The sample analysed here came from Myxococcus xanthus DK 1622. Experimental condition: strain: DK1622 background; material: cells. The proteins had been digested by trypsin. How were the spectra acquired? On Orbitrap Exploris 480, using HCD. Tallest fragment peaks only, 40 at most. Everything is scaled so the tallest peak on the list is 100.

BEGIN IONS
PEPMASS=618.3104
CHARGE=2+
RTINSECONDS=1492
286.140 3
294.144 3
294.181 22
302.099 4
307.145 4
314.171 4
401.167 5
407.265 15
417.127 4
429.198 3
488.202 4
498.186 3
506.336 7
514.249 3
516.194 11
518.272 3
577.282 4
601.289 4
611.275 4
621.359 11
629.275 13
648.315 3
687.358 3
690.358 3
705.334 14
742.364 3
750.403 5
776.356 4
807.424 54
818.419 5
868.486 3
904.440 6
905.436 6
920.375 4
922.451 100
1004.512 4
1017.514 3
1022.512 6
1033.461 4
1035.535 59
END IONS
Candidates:
- AEIDGEDVIFK [near certain]
Chemical formula: C55H86N12O20; Monoisotopic mass: 1234.6081 Da; Precursor error: -1.5 ppm; Explained intensity: 74%; Specificity: one end was not made by the enzyme; Stretches of unproven order: A1-E2, F10-K11
Fragment annotation:
294.181,y2
407.265,y3
506.336,y4
621.359,y5
750.403,y6
807.424,y7
922.451,y8
1035.535,y9
518.272,y9²⁺
314.171,b3
429.198,b4
904.440,y8-H2O
286.140,int. IDG
302.099,int. DGE
401.167,int. GEDV
417.127,int. DGED
905.436,y8-H2O+i